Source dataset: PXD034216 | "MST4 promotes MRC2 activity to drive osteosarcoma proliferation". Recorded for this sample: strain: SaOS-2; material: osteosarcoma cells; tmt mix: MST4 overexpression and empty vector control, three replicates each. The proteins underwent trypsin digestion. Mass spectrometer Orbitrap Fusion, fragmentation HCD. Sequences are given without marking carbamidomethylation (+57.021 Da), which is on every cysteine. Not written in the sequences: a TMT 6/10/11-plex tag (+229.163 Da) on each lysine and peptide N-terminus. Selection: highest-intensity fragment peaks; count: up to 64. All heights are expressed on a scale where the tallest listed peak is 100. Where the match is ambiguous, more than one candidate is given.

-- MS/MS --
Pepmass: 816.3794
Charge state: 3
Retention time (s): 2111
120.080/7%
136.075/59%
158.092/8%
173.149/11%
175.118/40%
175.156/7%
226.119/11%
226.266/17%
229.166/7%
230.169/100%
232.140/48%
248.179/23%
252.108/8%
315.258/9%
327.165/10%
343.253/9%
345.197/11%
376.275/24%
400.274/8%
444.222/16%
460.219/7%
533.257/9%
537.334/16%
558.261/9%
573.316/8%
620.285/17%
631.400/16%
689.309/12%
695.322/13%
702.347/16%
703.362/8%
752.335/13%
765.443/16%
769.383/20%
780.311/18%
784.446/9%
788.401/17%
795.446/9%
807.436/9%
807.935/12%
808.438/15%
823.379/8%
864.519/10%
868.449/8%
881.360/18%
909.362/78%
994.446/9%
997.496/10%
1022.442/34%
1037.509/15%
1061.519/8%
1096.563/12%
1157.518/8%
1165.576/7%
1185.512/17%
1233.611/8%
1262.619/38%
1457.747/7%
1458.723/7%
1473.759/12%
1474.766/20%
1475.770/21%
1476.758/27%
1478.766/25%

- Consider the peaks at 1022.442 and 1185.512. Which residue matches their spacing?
  Gap 163.070: tyrosine (Y), residue mass 163.063.

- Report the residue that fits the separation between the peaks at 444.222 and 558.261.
  Gap 114.039: asparagine (N), residue mass 114.043.

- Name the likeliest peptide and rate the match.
  DMGSCEIYPQTIQHNPN[+0.9840]GR
Confidence: near certain, 99%

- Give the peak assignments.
  175.118 y1; 232.140 y2; 444.222 y4; 558.261 y5; 695.322 y6; 823.379 y7; 1037.509 y9; 1165.576 y10; 1262.619 y11; 345.197 b1; 533.257 b3; 620.285 b4; 780.311 b5; 909.362 b6; 1022.442 b7; 1185.512 b8; 158.092 y1-NH3; 460.219 y8-NH3++; 994.446 a7; 1157.518 a8; 226.119 PQ internal; 252.108 HN internal; 327.165 PQT internal; 136.075 immonium Y; 230.169 cleaved tag

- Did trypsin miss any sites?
  None present.